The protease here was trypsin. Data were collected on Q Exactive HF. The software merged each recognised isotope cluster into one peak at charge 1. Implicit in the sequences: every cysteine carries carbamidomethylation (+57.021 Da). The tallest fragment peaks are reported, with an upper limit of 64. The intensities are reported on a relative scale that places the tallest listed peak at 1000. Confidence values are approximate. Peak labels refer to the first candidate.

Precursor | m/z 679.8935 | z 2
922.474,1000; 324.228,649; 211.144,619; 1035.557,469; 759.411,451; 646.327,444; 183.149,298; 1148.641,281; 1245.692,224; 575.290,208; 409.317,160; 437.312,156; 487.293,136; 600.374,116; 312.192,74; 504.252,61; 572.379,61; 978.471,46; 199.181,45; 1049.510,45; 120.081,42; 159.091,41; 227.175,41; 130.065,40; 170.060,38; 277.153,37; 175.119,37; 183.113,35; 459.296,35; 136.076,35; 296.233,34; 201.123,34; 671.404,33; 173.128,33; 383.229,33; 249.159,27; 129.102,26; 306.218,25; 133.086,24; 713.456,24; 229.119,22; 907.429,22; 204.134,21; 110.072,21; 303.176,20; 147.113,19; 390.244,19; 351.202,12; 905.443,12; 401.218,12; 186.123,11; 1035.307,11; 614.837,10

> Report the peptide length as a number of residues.
13 residues long.

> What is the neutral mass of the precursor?
1357.772 Da = 2 × (m/z − 1.00728).

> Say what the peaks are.
y(1) +R 175.119; y(3) +GA 303.176; y(5) +NS 504.252; y(6) +A 575.290; y(7) +A 646.327; y(8) +L 759.411; y(9) +Y 922.474; y(10) +I 1035.557; y(11) +L 1148.641; y(12) +P 1245.692; b(2) +LP 211.144; b(3) +L 324.228; b(4) +I 437.312; b(5) +Y 600.374; b(6) +L 713.456; y(9)-NH3 905.443; y(12)-NH3++ 614.837; b(3)-H2O 306.218; a(2) 183.149; a(3) 296.233; a(4) 409.317; a(5) 572.379; int(LI-CO) 199.181; int(LI) 227.175; int(IY-CO) 249.159; int(IY) 277.153; int(PLIY) 487.293; imm Y 136.076

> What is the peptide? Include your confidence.
LPLIYLAANSGAR [99%]